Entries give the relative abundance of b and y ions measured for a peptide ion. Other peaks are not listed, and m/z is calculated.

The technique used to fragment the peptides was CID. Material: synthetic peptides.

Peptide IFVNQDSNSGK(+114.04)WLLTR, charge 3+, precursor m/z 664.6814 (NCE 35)
261.160 17 b(2)
276.167 5 y(2)
360.228 5 b(3)
389.251 12 y(3)
465.780 2 y(6) 2+
474.271 2 b(4)
494.290 3 y(7) 2+
502.335 13 y(4)
537.806 4 y(8) 2+
594.828 3 y(9) 2+
602.330 3 b(5)
638.344 10 y(10) 2+
652.815 5 b(11) 2+
688.414 17 y(5)
695.857 9 y(11) 2+
717.357 3 b(6)
745.855 3 b(12) 2+
759.887 6 y(12) 2+
802.397 6 b(13) 2+
804.389 1 b(7)
816.908 41 y(13) 2+
858.939 9 b(14) 2+
866.442 100 y(14) 2+
909.463 2 b(15) 2+
918.432 4 b(8)
930.552 1 y(6)
939.977 28 y(15) 2+
987.573 2 y(7)
1074.605 1 y(8)

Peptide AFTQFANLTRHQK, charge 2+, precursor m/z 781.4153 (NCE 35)
275.171 6 y(2)
320.160 5 b(3)
391.735 3 y(6) 2+
412.230 19 y(3)
448.219 4 b(4)
484.275 8 y(8) 2+
557.809 9 y(9) 2+
568.331 26 y(4)
575.804 6 b(10) 2+
595.287 18 b(5)
621.839 8 y(10) 2+
644.333 20 b(11) 2+
666.325 14 b(6)
669.379 26 y(5)
672.363 46 y(11) 2+
708.363 100 b(12) 2+
745.897 27 y(12) 2+
893.452 5 b(8)
896.506 35 y(7)
967.543 35 y(8)
994.499 6 b(9)
1114.612 26 y(9)
1150.600 43 b(10)
1242.670 4 y(10)
1287.659 38 b(11)
1343.718 3 y(11)
1415.718 3 b(12)

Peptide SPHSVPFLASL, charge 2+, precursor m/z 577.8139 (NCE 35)
219.134 26 y(2)
290.171 8 y(3)
376.690 1 b(7) 2+
403.255 4 y(4)
433.232 5 b(8) 2+
468.751 39 b(9) 2+
485.771 2 y(9) 2+
508.251 23 b(5)
512.267 100 b(10) 2+
550.324 8 y(5)
647.376 37 y(6)
752.373 10 b(7)
865.457 26 b(8)
936.494 54 b(9)
1023.526 4 b(10)

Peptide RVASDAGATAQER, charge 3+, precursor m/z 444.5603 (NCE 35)
175.119 4 y(1)
252.132 3 y(4) 2+
300.659 8 b(6) 2+
302.656 21 y(5) 2+
304.162 8 y(2)
327.214 3 b(3)
329.169 26 b(7) 2+
338.175 5 y(6) 2+
364.688 27 b(8) 2+
366.685 6 y(7) 2+
402.204 2 y(8) 2+
414.246 4 b(4)
415.212 37 b(9) 2+
432.220 100 y(3)
450.730 3 b(10) 2+
503.257 25 y(4)
514.760 9 b(11) 2+
529.273 28 b(5)
538.752 2 y(11) 2+
579.281 6 b(12) 2+
588.286 1 y(12) 2+
600.310 20 b(6)
604.305 22 y(5)
657.331 23 b(7)
675.342 2 y(6)
728.369 11 b(8)
732.363 2 y(7)

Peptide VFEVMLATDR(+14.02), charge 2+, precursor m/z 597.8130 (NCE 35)
189.135 14 y(1)
247.144 19 b(2)
295.169 28 y(5) 2+
304.162 19 y(2)
360.689 92 y(6) 2+
376.187 34 b(3)
405.209 33 y(3)
410.223 7 y(7) 2+
475.255 30 b(4)
476.246 67 y(4)
548.279 9 y(9) 2+
589.330 100 y(5)
606.296 7 b(5)
719.380 40 b(6)
720.371 47 y(6)
790.417 28 b(7)
819.439 30 y(7)
891.464 8 b(8)
948.482 37 y(8)
1006.491 10 b(9)

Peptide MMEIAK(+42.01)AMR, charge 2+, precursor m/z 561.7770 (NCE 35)
175.119 12 y(1)
263.088 35 b(2)
274.155 1 y(4) 2+
306.159 29 y(2)
309.673 2 y(5) 2+
366.215 1 y(6) 2+
373.682 8 b(6) 2+
377.197 42 y(3)
392.131 46 b(3)
409.201 4 b(7) 2+
430.737 13 y(7) 2+
474.721 3 b(8) 2+
496.257 14 y(8) 2+
505.215 50 b(4)
547.302 58 y(4)
576.252 15 b(5)
618.339 93 y(5)
731.423 55 y(6)
746.358 30 b(6)
817.395 20 b(7)
860.466 100 y(7)
948.435 28 b(8)
991.506 9 y(8)

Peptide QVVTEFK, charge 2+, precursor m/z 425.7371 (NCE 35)
147.113 4 y(1)
228.134 9 b(2)
294.181 63 y(2)
312.174 32 y(5) 2+
327.203 2 b(3)
524.271 100 y(4)
557.293 12 b(5)
623.340 44 y(5)
722.408 1 y(6)

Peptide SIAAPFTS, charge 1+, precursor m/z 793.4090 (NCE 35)
451.219 100 y(4)
522.256 23 y(5)
587.319 10 b(6)
593.293 14 y(6)
688.366 24 b(7)

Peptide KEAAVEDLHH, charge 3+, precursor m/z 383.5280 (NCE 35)
129.576 8 b(2) 2+
147.071 2 y(2) 2+
156.077 19 y(1)
165.095 2 b(3) 2+
203.614 31 y(3) 2+
250.147 3 b(5) 2+
258.145 9 b(2)
261.127 40 y(4) 2+
293.136 13 y(2)
314.669 6 b(6) 2+
325.648 25 y(5) 2+
329.182 4 b(3)
372.182 78 b(7) 2+
375.182 12 y(6) 2+
400.219 64 b(4)
406.220 24 y(3)
410.701 4 y(7) 2+
428.724 2 b(8) 2+
446.220 13 y(8) 2+
497.254 16 b(9) 2+
499.287 70 b(5)
510.741 21 y(9) 2+
521.247 100 y(4)
628.330 9 b(6)
650.289 43 y(5)
743.357 10 b(7)
749.358 2 y(6)
820.395 1 y(7)
856.441 1 b(8)

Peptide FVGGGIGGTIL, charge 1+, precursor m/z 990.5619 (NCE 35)
418.208 2 b(5)
460.277 5 y(5)
531.293 26 b(6)
573.361 7 y(6)
588.314 10 b(7)
630.382 10 y(7)
645.336 12 b(8)
687.404 12 y(8)
744.425 71 y(9)
746.383 38 b(9)
843.493 5 y(10)
859.467 100 b(10)

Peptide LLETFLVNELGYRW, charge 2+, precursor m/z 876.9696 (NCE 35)
356.218 2 b(3)
361.198 11 y(2)
457.266 3 b(4)
524.262 16 y(3)
581.283 44 y(4)
604.334 8 b(5)
694.367 18 y(5)
699.364 8 y(11) 2+
717.418 12 b(6)
763.886 2 y(12) 2+
774.925 100 b(13) 2+
816.487 16 b(7)
823.410 10 y(6)
930.529 3 b(8)
937.453 48 y(7)
1036.521 30 y(8)
1059.572 11 b(9)
1149.605 25 y(9)
1172.656 22 b(10)
1229.678 9 b(11)
1296.674 8 y(10)
1392.741 8 b(12)
1397.721 6 y(11)
1526.764 3 y(12)
1548.842 4 b(13)

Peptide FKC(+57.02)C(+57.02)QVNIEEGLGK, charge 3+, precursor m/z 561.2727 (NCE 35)
204.134 7 y(2)
276.171 11 b(2)
316.666 1 y(6) 2+
317.218 3 y(3)
362.649 6 b(5) 2+
373.208 10 y(7) 2+
374.240 15 y(4)
412.183 46 b(6) 2+
430.230 14 y(8) 2+
436.201 3 b(3)
469.205 31 b(7) 2+
479.764 9 y(9) 2+
503.282 37 y(5)
525.747 43 b(8) 2+
543.793 8 y(10) 2+
590.268 9 b(9) 2+
596.232 4 b(4)
623.808 5 y(11) 2+
632.325 100 y(6)
654.789 5 b(10) 2+
683.300 3 b(11) 2+
703.824 33 y(12) 2+
724.291 12 b(5)
739.842 8 b(12) 2+
745.409 50 y(7)
767.871 9 y(13) 2+
823.359 18 b(6)
859.452 74 y(8)
937.402 8 b(7)
958.520 6 y(9)
1050.486 2 b(8)